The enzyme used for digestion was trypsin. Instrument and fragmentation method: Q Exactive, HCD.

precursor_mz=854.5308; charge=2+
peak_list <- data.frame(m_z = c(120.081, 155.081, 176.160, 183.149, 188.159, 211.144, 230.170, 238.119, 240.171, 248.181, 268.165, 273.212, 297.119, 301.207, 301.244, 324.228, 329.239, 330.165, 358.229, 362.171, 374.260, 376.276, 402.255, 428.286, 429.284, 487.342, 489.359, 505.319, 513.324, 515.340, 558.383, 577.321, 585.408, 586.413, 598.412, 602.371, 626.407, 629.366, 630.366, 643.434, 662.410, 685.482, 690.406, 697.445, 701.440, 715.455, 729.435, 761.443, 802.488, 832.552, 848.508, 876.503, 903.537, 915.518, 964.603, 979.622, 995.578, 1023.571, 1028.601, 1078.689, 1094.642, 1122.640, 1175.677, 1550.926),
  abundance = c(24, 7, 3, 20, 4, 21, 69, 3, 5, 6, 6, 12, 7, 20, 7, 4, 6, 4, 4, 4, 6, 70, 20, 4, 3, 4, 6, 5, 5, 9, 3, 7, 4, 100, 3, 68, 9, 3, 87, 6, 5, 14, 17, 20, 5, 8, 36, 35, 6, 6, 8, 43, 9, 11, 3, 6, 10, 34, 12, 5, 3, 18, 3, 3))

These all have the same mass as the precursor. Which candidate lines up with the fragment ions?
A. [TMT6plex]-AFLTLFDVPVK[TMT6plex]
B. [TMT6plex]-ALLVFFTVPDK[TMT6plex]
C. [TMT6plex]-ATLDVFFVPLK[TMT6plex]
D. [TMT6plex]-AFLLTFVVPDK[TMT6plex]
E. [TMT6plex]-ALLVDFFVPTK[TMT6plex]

Option C, [TMT6plex]-ATLDVFFVPLK[TMT6plex].

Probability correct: 0.90
Matched peaks:
| m/z | ion |
|---|---|
| 120.081 | immonium F |
| 183.149 | int. PL-CO |
| 211.144 | int. PL |
| 230.170 | intact tag |
| 273.212 | a1+ |
| 301.207 | b1+ |
| 330.165 | int. TLD |
| 362.171 | int. DVF |
| 374.260 | a2+ |
| 376.276 | y1+ |
| 402.255 | b2+ |
| 487.342 | a3+ |
| 489.359 | y2+ |
| 515.340 | b3+ |
| 586.413 | y3+ |
| 602.371 | a4+ |
| 630.366 | b4+ |
| 685.482 | y4+ |
| 701.440 | a5+ |
| 729.435 | b5+ |
| 832.552 | y5+ |
| 848.508 | a6+ |
| 876.503 | b6+ |
| 979.622 | y6+ |
| 995.578 | a7+ |
| 1023.571 | b7+ |
| 1078.689 | y7+ |
| 1094.642 | a8+ |
| 1122.640 | b8+ |